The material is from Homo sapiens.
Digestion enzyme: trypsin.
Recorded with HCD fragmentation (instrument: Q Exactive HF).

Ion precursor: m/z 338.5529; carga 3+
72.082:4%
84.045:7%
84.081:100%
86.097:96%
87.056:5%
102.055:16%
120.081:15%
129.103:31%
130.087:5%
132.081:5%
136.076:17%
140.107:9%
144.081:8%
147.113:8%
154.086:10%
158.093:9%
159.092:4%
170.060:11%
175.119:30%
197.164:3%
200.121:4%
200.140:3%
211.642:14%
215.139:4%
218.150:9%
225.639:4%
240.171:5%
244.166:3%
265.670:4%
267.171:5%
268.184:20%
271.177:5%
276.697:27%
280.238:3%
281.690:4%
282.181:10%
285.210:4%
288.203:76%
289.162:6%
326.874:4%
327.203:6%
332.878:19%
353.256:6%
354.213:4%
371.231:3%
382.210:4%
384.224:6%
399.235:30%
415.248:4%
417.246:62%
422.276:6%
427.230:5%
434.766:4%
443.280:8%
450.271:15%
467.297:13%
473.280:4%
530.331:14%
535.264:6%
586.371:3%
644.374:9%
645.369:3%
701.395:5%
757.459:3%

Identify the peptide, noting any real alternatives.
KKINLELR, 99%

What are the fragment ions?
imm. K-NH3	84.081
imm. L/I	86.097
y2	288.203
y3	417.246
b2++	129.103
y1	175.119
y3-H2O	399.235
precursor-NH3+++	332.878
imm. E	102.055
y4	530.331
b4-NH3	467.297
y5	644.374
y1-NH3	158.093
y7++	443.280
imm. E-H2O	84.045
b3-NH3	353.256
imm. N	87.056
b2-NH3	240.171
y2-NH3	271.177
y4++	265.670
y3-H2O++	200.121
y7-NH3++	434.766
y6	757.459